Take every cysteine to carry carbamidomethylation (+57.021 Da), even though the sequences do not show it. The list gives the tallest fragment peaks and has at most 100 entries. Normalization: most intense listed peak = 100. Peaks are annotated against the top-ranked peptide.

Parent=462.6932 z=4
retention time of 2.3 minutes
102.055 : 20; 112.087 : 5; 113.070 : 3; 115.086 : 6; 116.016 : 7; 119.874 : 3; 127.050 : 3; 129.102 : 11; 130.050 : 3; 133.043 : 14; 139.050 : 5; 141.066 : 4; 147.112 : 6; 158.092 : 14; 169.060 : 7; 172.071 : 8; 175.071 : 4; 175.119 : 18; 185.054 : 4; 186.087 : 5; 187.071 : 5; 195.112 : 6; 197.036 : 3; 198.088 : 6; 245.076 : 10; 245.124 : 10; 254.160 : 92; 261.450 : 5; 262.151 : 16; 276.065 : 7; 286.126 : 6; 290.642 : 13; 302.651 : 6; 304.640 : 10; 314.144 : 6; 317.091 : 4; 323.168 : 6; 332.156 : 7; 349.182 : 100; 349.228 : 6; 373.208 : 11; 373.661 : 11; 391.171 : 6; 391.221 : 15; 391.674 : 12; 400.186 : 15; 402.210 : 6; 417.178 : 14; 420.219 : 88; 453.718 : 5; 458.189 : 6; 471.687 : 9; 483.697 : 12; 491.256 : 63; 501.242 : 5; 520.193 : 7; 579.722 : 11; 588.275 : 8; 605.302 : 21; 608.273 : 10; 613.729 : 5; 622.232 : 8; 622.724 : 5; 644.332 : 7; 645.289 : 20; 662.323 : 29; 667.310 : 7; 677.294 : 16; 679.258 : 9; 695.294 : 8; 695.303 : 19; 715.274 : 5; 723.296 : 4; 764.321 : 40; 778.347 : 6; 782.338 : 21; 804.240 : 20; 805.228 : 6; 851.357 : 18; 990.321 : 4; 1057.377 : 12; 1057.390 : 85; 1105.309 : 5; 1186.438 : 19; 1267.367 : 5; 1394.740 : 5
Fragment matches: 175.119 -> y1+ +R | 262.151 -> y2+ +S | 349.182 -> y3+ +S | 420.219 -> y4+ +A | 491.256 -> y5+ +A | 605.302 -> y6+ +N | 662.323 -> y7+ +G | 254.160 -> b2+ +RP | 391.221 -> b3+ +H | 608.273 -> b5+ +GC | 304.640 -> b5++ | 695.303 -> b6+ +S | 782.338 -> b7+ +S | 391.674 -> b7++ | 261.450 -> b7+++ | 471.687 -> b8++ +C | 1057.390 -> b9+ +D | 1186.438 -> b10+ +E | 622.232 -> b11++ +G | 679.258 -> b12++ +N | 158.092 -> y1-NH3+ | 245.124 -> y2-NH3+ | 332.156 -> y3-NH3+ | 402.210 -> y4-H2O+ | 588.275 -> y6-NH3+ | 645.289 -> y7-NH3+ | 373.208 -> b3-H2O+ | 677.294 -> b6-H2O+ | 764.321 -> b7-H2O+ | 520.193 -> b9-H2O++ | 613.729 -> b11-NH3++ | 667.310 -> a6+ | 458.189 -> precursor-H2O++++ | 169.060 -> EG-H2O internal | 172.071 -> GN internal | 175.071 -> SS internal | 186.087 -> NA internal | 187.071 -> EG internal | 245.076 -> DE internal | 276.065 -> CD internal | 314.144 -> GNAA internal | 102.055 -> immonium E | 112.087 -> immonium R-NH3 | 133.043 -> immonium C(cam)
Best hit: RPHGCSSCDEGNAASSR (prob. 99%)
PTMs: only the fixed ones | Formula: C68H110N28O29S2 | Monoisotopic mass: 1846.7435 Da | Mass error: +0.1 ppm | Bonds covered: 14 of 16 | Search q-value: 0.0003 | Observed mass: 1846.744 Da | Order not shown by the fragments: R1-P2, G4-C5

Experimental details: Peptides were produced with trypsin as the protease. Analysis was carried out on Orbitrap Fusion Lumos.